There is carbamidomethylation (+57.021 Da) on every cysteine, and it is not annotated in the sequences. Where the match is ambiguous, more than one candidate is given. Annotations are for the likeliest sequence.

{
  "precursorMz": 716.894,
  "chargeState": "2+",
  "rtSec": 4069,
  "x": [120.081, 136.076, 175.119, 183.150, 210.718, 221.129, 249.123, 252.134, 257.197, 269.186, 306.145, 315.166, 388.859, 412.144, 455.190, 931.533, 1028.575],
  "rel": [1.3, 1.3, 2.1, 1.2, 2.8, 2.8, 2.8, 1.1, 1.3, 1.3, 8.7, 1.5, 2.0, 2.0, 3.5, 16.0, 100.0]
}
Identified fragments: y1 +R at 175.119, y10 at 1028.575, b2 +TF at 249.123, b3 +G at 306.145, a2 at 221.129, imm(F) at 120.081
Peptide candidates:
1. TFGVPGLGISSLER (fairly high)
Calculated mass: 1431.7722 Da | Matched intensity: 78% | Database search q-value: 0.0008 | Taxon: Chlamydomonas reinhardtii | Stretches of unproven order: T1-F2, P5-E13

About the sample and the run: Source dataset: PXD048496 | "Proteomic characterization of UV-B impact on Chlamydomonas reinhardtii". Derived from Chlamydomonas reinhardtii. Sample conditions: material: cells, membrane-enriched pellet; treatment: UV-B; time: 16 h; medium: High Salt Medium. For digestion, trypsin was used. Mass spectrometer: Q Exactive HF.